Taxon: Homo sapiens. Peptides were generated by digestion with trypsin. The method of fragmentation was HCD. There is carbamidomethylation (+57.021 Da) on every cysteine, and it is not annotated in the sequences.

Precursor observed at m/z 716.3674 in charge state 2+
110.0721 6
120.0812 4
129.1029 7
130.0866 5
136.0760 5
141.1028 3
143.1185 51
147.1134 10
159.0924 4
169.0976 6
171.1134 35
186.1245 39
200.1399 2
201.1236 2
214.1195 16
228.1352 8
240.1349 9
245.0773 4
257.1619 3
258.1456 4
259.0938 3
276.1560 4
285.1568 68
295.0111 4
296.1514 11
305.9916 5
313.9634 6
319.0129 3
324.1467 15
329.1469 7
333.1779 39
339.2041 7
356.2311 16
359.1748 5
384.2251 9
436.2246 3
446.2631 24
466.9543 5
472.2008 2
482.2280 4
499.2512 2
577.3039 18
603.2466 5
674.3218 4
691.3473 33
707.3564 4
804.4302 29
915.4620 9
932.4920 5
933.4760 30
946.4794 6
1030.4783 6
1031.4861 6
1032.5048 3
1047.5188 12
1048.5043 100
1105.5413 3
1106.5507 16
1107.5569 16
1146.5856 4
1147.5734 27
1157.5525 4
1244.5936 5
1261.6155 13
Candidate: GLNVDQ(+0.98)LNMLGEK
Conf.: very strong
Modified residues: deamidation on Q6; Intensity explained: 77%; Bond coverage: 11 of 12; From protein: Signal transducer and activator of transcription 1-alpha/beta (STAT1, P42224); Protein positions: 513-525
Fragment annotation:
1048.5043	y9
285.1568	b3
143.1185	a2
333.1779	y3
186.1245	internal NV-CO
171.1134	b2
691.3473	y6
933.4760	y8
804.4302	y7
1147.5734	y10
446.2631	y4
577.3039	y5
214.1195	internal NV
356.2311	a4
1261.6155	y11
147.1134	y1
384.2251	b4
915.4620	y8-H2O
228.1352	internal LN
329.1469	internal NVD
129.1029	y1-H2O
130.0866	y1-NH3
359.1748	internal LNM
1244.5936	y11-NH3
674.3218	y6-NH3
258.1456	y2-H2O
482.2280	b5-NH3
245.0773	internal DQ(+0.98)
707.3564	p-H2O²⁺
276.1560	y2
257.1619	a3
499.2512	b5
200.1399	internal LN-CO